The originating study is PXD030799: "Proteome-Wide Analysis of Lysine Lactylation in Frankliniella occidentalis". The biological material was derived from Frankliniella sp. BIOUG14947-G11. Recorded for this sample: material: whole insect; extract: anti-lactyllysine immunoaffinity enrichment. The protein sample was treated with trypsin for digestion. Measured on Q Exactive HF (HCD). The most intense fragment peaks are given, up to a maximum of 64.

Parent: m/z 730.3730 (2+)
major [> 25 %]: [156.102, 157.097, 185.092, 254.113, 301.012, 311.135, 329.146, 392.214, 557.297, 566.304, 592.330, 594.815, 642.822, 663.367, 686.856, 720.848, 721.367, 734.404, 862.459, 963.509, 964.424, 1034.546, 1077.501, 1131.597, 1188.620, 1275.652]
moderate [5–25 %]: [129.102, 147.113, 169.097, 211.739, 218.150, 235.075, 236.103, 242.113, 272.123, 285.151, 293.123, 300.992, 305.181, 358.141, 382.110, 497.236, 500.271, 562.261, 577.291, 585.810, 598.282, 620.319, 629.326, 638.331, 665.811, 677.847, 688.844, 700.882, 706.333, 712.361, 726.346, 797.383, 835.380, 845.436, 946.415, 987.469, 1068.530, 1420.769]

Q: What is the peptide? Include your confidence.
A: {"SPSGPATQAAK(lac)SSAK": "90%"}

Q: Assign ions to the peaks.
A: 129.102 is y_1-H2O; 147.113 is y_1; 157.097 is a_2; 169.097 is internal-PA; 185.092 is b_2; 218.150 is y_2; 242.113 is internal-PSG; 254.113 is b_3-H2O; 272.123 is b_3; 305.181 is y_3; 311.135 is b_4-H2O; 329.146 is b_4; 392.214 is y_4; 497.236 is b_6; 557.297 is y_11-H2O^2; 566.304 is y_11^2; 585.810 is y_12-H2O^2; 592.330 is y_5; 594.815 is y_12^2; 598.282 is b_7; 629.326 is y_13-H2O^2; 638.331 is y_13^2; 663.367 is y_6; 677.847 is y_14-H2O^2; 686.856 is y_14^2; 721.367 is prec-H2O^2; 726.346 is b_8; 734.404 is y_7; 797.383 is b_9; 845.436 is y_8-NH3; 862.459 is y_8; 963.509 is y_9; 1034.546 is y_10; 1068.530 is b_11; 1131.597 is y_11; 1188.620 is y_12; 1275.652 is y_13